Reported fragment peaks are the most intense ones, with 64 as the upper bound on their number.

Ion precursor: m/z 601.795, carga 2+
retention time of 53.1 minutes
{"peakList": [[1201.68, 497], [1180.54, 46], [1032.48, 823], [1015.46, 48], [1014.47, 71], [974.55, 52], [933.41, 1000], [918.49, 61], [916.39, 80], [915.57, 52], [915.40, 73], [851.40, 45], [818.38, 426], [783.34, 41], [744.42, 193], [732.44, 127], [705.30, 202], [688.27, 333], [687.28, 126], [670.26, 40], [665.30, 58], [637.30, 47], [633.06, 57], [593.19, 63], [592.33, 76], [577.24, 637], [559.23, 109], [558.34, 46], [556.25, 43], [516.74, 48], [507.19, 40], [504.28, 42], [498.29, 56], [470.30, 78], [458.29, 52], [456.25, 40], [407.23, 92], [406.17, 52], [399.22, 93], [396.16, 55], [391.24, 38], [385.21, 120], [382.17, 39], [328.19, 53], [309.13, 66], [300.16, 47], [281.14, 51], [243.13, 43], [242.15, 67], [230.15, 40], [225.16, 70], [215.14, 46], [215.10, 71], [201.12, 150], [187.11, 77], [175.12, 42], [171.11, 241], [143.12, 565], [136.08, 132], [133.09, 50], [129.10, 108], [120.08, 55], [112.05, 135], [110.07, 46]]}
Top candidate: AVVDLQGGGHSY, almost certain
Mods: none | Molecular formula: C52H79N15O18 | Monoisotopic mass: 1201.5728 Da | Intensity explained: 66% | From protein: 72 kDa type IV collagenase (MMP2, P08253) | Taxon: Homo sapiens | Observed mass: 1201.575 Da
Peak identities:
* 110.07 = imm. H
* 136.08 = imm. Y
* 143.12 = a2
* 171.11 = b2
* 187.11 = int. VD-CO
* 215.10 = int. VD
* 242.15 = int. LQ
* 309.13 = int. GGGH
* 328.19 = int. VDL
* 385.21 = b4
* 406.17 = y3
* 456.25 = int. VDLQ
* 470.30 = a5
* 498.29 = b5
* 516.74 = y10++
* 559.23 = y6-H2O
* 577.24 = y6
* 687.28 = y7-H2O
* 688.27 = y7-NH3
* 705.30 = y7
* 818.38 = y8
* 915.40 = y9-H2O
* 933.41 = y9
* 1014.47 = y10-H2O
* 1015.46 = y10-NH3
* 1032.48 = y10

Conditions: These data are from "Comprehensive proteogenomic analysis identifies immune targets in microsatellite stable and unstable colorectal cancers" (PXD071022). Sample organism: Homo sapiens. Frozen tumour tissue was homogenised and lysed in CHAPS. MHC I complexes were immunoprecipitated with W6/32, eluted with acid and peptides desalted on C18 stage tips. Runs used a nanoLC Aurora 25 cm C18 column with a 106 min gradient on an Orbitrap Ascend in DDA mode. Experimental condition: material: primary tumor tissue (colon); clinical group: colorectal adenocarcinoma; extract: HLA class I peptides (W6/32 immunoprecipitation). Was there a digestion step? No, the peptides were measured without protease treatment. Mass spectrometer used: Orbitrap Ascend.